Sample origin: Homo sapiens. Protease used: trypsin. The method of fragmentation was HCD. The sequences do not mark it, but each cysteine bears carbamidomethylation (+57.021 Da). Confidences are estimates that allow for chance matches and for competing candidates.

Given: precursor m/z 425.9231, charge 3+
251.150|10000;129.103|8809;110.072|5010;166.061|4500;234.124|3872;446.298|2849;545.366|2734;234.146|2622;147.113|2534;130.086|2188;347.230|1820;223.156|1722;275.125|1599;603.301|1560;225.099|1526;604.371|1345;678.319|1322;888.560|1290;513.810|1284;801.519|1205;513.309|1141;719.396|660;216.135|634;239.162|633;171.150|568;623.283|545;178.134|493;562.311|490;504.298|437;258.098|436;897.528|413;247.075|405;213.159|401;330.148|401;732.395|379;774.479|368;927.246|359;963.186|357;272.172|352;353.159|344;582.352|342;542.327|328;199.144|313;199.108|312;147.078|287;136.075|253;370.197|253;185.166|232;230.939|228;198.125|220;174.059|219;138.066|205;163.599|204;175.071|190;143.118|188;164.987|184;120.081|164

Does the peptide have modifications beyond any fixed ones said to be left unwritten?
None to report.

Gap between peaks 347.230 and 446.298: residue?
The gap amounts to 99.068; the matching residue is valine (V) at residue mass 99.068.

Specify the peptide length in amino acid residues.
Residue count: 12.

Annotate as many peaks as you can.
147.113 -> y1 +K | 234.146 -> y2 +S | 347.230 -> y3 +L | 446.298 -> y4 +V | 545.366 -> y5 +V | 801.519 -> y8 +GAK | 888.560 -> y9 +S | 513.309 -> y10++ +H | 251.150 -> b2 +IH | 603.301 -> b6 | 129.103 -> y1-H2O | 130.086 -> y1-NH3 | 216.135 -> y2-H2O | 370.197 -> b3-H2O | 223.156 -> a2 | 171.150 -> int(VV-CO) | 185.166 -> int(VL-CO) | 199.144 -> int(VV) | 213.159 -> int(VL) | 225.099 -> int(HS) | 275.125 -> int(HH) | 353.159 -> int(HSGA) | 110.072 -> H immonium | 513.810 -> y10++ iso1

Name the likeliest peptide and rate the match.
IHHSGAKVVLSK
Estimated confidence: 0.99

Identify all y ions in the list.
y1, y2, y3, y4, y5, y8, y9 and y10.

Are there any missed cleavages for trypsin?
Missed after K7; count 1.

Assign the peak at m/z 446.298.
m/z: 446.298 | Ion: y4 | Description: the last 4 residues (VLSK), charge 1+